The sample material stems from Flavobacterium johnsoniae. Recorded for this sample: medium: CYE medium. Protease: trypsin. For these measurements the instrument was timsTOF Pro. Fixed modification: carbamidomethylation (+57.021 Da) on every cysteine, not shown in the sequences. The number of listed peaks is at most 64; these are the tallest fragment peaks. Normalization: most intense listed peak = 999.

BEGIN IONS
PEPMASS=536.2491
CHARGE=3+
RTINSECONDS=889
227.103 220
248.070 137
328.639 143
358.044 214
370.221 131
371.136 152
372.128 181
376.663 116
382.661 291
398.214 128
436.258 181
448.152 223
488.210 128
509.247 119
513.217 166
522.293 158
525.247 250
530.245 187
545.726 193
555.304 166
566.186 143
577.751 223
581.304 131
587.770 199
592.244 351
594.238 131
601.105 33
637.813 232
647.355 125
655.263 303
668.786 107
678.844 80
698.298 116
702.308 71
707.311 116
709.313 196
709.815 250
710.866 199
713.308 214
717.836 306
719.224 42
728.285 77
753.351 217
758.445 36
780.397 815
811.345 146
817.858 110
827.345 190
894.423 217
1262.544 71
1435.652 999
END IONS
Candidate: TACDKHNPEFYPK (confidence 99%)
PTMs: only the fixed ones
Elemental formula: C71H103N19O22S
Monoisotopic mass: 1605.7246 Da
Precursor mass error: +0.6 ppm
Matched intensity: 32%
Backbone bonds with an ion: 6 of 12
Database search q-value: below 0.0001
Observed mass: 1605.725 Da
Annotated peaks: b4 (448.152), parent-H2O+++ (530.245), b10-NH3++ (592.244), y10++ (637.813), y11-NH3++ (709.313), y11-NH3++ 13C (709.815), b6 (713.308), y11++ (717.836), y12++ (753.351), y6 (780.397), b7 (827.345)